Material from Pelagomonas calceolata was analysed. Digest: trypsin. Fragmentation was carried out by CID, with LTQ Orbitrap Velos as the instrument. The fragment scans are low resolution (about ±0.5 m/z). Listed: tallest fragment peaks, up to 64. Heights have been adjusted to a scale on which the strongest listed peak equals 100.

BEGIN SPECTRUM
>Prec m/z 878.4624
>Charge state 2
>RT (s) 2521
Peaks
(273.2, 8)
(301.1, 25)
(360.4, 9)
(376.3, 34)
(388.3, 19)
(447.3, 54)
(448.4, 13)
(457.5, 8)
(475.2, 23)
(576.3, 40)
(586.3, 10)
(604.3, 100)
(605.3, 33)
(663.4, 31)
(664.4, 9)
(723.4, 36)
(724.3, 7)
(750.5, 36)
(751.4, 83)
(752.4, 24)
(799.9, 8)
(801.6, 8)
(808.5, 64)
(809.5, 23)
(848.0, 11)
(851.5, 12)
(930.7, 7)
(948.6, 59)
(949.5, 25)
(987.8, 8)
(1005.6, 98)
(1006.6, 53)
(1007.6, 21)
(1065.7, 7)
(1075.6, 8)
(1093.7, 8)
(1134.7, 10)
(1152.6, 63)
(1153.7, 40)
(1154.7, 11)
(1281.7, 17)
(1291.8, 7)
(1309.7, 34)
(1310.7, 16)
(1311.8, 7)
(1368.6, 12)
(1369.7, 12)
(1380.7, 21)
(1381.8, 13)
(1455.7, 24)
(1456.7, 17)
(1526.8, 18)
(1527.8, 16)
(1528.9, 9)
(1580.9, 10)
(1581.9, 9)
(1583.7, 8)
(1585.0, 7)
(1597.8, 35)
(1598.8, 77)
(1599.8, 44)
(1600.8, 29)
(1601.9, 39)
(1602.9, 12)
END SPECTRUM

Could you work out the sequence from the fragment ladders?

Precursor: m/z 878.4624; charge: 2+; neutral mass: 1754.910 Da.

For the y series, read from the C-terminus and start from water plus a proton (19.018):
y1 376.3: +357.3 = K(+229.16)
y3 576.3: +200.0 = possibly A + E, or L/I + S, or T + V (order not shown)
y4 663.4: +87.1 = S
y5 750.5: +87.1 = S
y6 851.5: +101.0 = T
y7 948.6: +97.1 = P
y8 1005.6: +57.0 = G
y9 1152.6: +147.0 = F
y10 1281.7: +129.1 = E
y11 1368.6: +86.9 = S
y12 1455.7: +87.1 = S
Gap between the last y ion and the whole peptide (MH+): 300.2 = A with the terminal +229.16

The b ladder begins at 1.007 (a proton) and is read from the N-terminus:
b2 388.3: +387.3 = possibly A + S, or G + T, after taking off the terminal +229.16 (order not shown)
b3 475.2: +86.9 = S
b4 604.3: +129.1 = E
b5 751.4: +147.1 = F
b6 808.5: +57.1 = G
b 1093.7: +285.2 = possibly E + R, or V + W (order not shown)
b 1309.7: +216.0 = possibly D + T, or E + S (order not shown)
b 1380.7: +71.0 = A
Mass difference, last b ion to MH+ minus H2O: 357.2 = K(+229.16)

Joining the ladders at b 1309.7 and y 576.3: 129.1 = E

The peptide assignment is [TMT6plex]-ASSEFGPTSSEAK[TMT6plex], for which the calculated mass is 1754.909 Da.

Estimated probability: 0.99
Peaks accounted for: a1 at 273.2 | a2 at 360.4 | y1 at 376.3 | b2 at 388.3 | y2 or a3 at 447.3 | b3 at 475.2 | y3 at 576.3 | b4-18 at 586.3 | b4 at 604.3 | b4 iso1 at 605.3 | y4 at 663.4 | y4 iso1 at 664.4 | a5 at 723.4 | y5 at 750.5 | b5 at 751.4 | b5 iso1 at 752.4 | b6 at 808.5 | b6 iso1 at 809.5 | y6 at 851.5 | y7 at 948.6 | y7 iso1 at 949.5 | y8 at 1005.6 | y8 iso1 at 1006.6 | b9-18 at 1075.6 | b9 at 1093.7 | y9-18 at 1134.7 | y9 at 1152.6 | y9 iso1 at 1153.7 | y10 at 1281.7 | b11-18 at 1291.8 | b11 at 1309.7 | b11 iso1 at 1310.7 | y11 at 1368.6 | y11 iso1 at 1369.7 | b12 at 1380.7 | b12 iso1 at 1381.8 | y12 at 1455.7 | y12 iso1 at 1456.7